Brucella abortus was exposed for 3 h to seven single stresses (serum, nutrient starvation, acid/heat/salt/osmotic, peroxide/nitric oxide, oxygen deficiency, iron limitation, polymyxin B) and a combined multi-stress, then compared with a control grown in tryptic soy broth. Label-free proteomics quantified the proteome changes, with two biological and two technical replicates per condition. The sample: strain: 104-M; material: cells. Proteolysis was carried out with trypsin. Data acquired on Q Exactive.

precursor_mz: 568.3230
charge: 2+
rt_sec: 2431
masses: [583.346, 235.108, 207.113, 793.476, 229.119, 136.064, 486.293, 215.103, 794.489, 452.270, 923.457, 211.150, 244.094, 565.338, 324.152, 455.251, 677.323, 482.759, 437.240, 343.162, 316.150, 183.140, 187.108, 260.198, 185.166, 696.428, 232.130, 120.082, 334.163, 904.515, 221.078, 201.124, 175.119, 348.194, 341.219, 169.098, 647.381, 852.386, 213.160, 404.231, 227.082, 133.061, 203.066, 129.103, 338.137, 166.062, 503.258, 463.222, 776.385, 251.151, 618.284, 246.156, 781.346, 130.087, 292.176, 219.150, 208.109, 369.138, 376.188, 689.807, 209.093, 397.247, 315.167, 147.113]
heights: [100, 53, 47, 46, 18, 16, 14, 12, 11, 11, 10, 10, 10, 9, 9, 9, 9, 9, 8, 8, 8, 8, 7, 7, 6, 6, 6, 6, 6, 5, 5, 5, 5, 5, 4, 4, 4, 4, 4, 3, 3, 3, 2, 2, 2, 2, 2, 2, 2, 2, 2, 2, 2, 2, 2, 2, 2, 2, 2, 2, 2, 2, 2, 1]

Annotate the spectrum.
147.113 y1 +K | 260.198 y2 +L | 486.293 y4 +PE | 583.346 y5 +P | 292.176 y5++ | 696.428 y6 +L | 793.476 y7 +P | 397.247 y7++ | 215.103 b2 +VD | 343.162 b3 +Q | 129.103 y1-H2O | 130.087 y1-NH3 | 565.338 y5-H2O | 904.515 y8-NH3 | 452.270 y8-H2O++ | 187.108 a2 | 315.167 a3 | 244.094 internal DQ | 437.240 internal LPPE | 647.381 internal PLPPEL

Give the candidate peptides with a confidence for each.
VDQPLPPELK
Certainty: high

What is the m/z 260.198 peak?
The signal at m/z 260.198 corresponds to y2, namely the last 2 residues (LK), charge 1+.

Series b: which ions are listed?
b2 and b3.